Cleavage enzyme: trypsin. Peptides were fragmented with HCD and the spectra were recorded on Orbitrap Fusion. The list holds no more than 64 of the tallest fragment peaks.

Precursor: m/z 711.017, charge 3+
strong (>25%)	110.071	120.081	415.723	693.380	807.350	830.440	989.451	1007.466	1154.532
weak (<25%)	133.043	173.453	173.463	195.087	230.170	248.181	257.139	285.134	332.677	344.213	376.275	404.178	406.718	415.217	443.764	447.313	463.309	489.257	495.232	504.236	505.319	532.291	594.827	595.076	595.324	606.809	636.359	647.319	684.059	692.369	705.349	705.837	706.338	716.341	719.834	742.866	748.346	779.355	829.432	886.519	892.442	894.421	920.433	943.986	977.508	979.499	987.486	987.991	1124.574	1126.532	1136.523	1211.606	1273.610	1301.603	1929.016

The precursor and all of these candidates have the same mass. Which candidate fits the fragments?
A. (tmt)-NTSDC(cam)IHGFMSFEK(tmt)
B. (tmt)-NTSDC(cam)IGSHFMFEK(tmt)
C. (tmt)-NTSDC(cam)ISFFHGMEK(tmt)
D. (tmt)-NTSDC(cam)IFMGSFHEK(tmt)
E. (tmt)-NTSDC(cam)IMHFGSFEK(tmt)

Answer: C
Compare the matched b and y ions: 10 for A, 10 for B, 22 for C, 10 for D and 10 for E.

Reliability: 99%
Annotation: 376.275 y1, 505.319 y2, 636.359 y3, 693.380 y4, 830.440 y5, 415.723 y5(2+), 977.508 y6, 489.257 y6(2+), 1124.574 y7, 1211.606 y8, 742.866 y10(2+), 894.421 y13(2+), 344.213 b1, 532.291 b3, 647.319 b4, 807.350 b5, 920.433 b6, 1007.466 b7, 1154.532 b8, 1301.603 b9, 719.834 b10(2+), 748.346 b11(2+), 406.718 y5-H2O(2+), 989.451 b7-H2O, 1136.523 b8-H2O, 779.355 a5, 892.442 a6, 1126.532 a8, 1273.610 a9, 195.087 internal-HG, 257.139 internal-FH-CO, 285.134 internal-FH, 110.071 immonium H, 120.081 immonium F, 133.043 immonium C(cam), 230.170 tag ion